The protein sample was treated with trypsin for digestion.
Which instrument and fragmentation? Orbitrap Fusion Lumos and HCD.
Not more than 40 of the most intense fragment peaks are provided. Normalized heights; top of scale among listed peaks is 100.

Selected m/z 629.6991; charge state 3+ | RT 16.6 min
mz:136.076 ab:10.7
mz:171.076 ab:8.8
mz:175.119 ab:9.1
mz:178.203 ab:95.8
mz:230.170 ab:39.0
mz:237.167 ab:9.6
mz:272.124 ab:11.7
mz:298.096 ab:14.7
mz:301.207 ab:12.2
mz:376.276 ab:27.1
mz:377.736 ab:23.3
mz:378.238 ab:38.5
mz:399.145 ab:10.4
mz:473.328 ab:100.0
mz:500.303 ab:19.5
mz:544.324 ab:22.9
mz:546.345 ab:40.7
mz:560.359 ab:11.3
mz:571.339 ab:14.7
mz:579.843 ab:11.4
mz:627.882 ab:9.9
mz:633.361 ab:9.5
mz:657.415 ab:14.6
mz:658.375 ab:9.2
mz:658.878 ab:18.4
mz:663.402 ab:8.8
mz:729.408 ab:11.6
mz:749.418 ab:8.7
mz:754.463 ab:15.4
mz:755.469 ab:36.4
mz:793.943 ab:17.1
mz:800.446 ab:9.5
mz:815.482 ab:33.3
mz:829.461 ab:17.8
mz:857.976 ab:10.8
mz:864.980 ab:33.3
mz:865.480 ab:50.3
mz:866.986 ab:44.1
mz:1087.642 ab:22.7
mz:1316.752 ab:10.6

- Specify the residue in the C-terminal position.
  Arginine, i.e. R.

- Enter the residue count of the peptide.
  16 residues in total.

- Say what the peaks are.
  y1+ at 175.119, y9+ at 1087.642, y9++ at 544.324, y10++ at 579.843, y12+ at 1316.752, y12++ at 658.878, y15++ at 793.943, b1+ at 301.207, b3+ at 500.303, b4+ at 571.339, b5+ at 658.375, b6+ at 729.408, b7+ at 800.446, b9++ at 627.882, b10++ at 663.402, y14-H2O++ at 749.418, tag ion at 230.170

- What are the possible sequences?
  (tmt)-AAQASAAPK(tmt)AGTATGR
ID confidence: 99%
Other possibilities: n/a

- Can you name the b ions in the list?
  b1, b3, b4, b5, b6, b7, b9 and b10.

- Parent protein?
  ATP synthase F(1) complex catalytic subunit beta, mitochondrial (Atp5f1b, P56480), residues 47 to 62.

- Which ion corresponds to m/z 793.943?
  That peak, m/z 793.943, is y15++: the last 15 residues (AQASAAPKAGTATGR), charge 2+.

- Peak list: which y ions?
  y1, y9, y10, y12 and y15.